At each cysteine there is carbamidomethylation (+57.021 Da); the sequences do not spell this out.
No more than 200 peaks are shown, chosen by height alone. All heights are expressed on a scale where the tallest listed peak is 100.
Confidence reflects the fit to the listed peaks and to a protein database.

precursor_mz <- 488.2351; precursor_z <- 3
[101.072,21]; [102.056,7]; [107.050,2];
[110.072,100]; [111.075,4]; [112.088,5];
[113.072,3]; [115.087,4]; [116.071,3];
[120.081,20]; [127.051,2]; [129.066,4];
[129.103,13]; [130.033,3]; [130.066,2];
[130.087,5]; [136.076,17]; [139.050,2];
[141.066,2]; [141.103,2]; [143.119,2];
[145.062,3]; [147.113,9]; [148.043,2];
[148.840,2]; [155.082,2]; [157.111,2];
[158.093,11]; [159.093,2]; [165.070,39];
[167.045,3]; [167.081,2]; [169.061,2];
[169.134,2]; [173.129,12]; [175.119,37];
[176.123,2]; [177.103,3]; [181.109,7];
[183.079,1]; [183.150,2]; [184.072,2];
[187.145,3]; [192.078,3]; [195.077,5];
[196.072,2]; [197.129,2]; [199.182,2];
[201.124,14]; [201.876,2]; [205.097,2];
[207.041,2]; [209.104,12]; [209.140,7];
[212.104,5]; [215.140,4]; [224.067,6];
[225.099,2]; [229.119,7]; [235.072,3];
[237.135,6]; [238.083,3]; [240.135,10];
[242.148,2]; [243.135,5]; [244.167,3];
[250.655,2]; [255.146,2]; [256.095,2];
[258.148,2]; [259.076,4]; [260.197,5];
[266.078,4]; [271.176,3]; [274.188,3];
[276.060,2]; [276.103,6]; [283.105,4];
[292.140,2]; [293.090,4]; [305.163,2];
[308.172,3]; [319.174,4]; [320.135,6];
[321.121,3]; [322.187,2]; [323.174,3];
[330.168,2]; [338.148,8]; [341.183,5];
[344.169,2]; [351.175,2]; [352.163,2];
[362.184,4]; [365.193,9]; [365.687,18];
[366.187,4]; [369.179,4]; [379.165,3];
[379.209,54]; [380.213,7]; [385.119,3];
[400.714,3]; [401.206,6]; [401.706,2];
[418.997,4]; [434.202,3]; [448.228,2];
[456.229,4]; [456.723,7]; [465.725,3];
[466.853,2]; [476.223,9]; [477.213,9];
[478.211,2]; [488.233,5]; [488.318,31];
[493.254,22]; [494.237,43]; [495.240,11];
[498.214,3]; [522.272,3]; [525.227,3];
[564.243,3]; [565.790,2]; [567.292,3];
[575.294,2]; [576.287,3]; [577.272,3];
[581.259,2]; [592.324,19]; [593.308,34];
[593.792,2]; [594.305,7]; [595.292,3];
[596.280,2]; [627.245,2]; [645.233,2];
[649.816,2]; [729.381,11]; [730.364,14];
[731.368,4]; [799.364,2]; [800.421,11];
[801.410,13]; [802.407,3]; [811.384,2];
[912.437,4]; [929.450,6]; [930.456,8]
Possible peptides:
* M(ox)QGSLEAHVN(deam)GFR	98%
Modified residues: oxidation on M1 and deamidation on N10
Theoretical neutral mass: 1461.6671 Da
Precursor error: +11.2 ppm
Backbone bonds with an ion: 11 of 12
Protein match: FACT complex subunit SPT16 (SUPT16H, Q9Y5B9)
Protein positions: 676-688
Organism: Homo sapiens
Neutral mass: 1461.683 Da
Assignments: 175.119 (y1); 322.187 (y2); 379.209 (y3); 494.237 (y4); 593.308 (y5); 730.364 (y6); 365.687 (y6^2); 801.410 (y7); 401.206 (y7^2); 930.456 (y8); 465.725 (y8^2); 522.272 (y9^2); 565.790 (y10^2); 276.103 (b2); 157.111 (y1-H2O); 158.093 (y1-NH3); 305.163 (y2-NH3); 362.184 (y3-NH3); 477.213 (y4-NH3); 576.287 (y5-NH3); 912.437 (y8-H2O); 456.723 (y8-H2O^2); 649.816 (y12-NH3^2); 212.104 (b2-CH4SO); 259.076 (b2-NH3); 476.223 (b9-H2O^2); 488.233 (parent^3); 127.051 (int(GS-H2O)); 145.062 (int(GS)); 173.129 (int(SL-CO)); 177.103 (int(GF-CO)); 181.109 (int(AH-CO)); 201.124 (int(SL)); 205.097 (int(GF)); 209.104 (int(AH)); 209.140 (int(HV-CO)); 215.140 (int(LE-CO)); 237.135 (int(HV)); 240.135 (int(GSL-H2O)); 243.135 (int(LE)); 258.148 (int(GSL)); 308.172 (int(AHV)); 320.135 (int(EAH-H2O)); 330.168 (int(SLE)); 338.148 (int(EAH)); 352.163 (int(HVN(deam))); 101.072 (immonium Q); 102.056 (immonium E); 110.072 (immonium H); 112.088 (immonium R-NH3); 120.081 (immonium F); 111.075 (immonium H+i); 176.123 (y1+i); 366.187 (y6^2+i); 380.213 (y3+i); 401.706 (y7^2+i); 495.240 (y4+i); 731.368 (y6+i); 802.407 (y7+i)

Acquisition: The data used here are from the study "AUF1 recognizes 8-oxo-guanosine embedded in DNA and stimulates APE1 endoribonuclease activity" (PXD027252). Material from Homo sapiens was analysed. The digest was prepared with trypsin. Instrument used: Q Exactive. Fragmentation used: HCD.